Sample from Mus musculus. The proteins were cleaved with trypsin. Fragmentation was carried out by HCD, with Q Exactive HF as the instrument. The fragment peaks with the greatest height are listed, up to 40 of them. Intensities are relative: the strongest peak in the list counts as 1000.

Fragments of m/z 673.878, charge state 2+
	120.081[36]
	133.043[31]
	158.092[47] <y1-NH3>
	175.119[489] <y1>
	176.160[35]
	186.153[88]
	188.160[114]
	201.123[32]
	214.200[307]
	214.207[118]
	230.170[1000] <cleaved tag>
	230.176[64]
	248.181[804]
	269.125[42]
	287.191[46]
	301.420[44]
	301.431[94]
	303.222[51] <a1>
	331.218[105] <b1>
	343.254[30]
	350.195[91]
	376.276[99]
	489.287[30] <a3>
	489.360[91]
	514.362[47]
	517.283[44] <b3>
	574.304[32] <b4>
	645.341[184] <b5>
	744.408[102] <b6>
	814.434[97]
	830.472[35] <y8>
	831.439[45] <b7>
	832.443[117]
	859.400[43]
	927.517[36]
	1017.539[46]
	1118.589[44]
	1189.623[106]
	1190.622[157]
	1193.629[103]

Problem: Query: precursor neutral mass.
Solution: The m/z less the proton mass (1.00728), all multiplied by 2, is 1345.741 Da.

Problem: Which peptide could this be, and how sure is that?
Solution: (+229.16)-TGEGAVSLVER
Confidence: almost certain